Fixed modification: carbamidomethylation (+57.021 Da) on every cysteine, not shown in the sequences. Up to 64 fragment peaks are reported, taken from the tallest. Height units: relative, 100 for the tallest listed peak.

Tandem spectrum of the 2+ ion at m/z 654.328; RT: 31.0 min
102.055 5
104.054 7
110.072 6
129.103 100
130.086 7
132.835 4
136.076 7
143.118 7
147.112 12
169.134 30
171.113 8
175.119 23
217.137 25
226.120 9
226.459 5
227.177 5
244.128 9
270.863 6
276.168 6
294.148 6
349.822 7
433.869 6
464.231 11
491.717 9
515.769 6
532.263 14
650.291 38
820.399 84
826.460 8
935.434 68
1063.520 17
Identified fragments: y(1) at 175.12, y(2) at 276.17, y(4) at 464.23, y(6) at 650.29, y(8) at 820.40, y(9) at 935.43, y(10) at 1063.52, y(10)(2+) at 532.26, a(2) at 217.14, internal-GI-28 at 143.12, internal-GI at 171.11, internal-KD at 244.13, E immonium at 102.06, M immonium at 104.05
Proposed peptide: LMKDGIGEGMTR
Chance of being right: 99%
Mods: none
Share of listed intensity explained: 58%
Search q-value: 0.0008

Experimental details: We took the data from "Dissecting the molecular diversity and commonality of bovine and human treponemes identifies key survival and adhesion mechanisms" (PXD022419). Sample conditions: material: cell pellet. The protein sample was treated with trypsin for digestion. Instrument of acquisition: Q Exactive.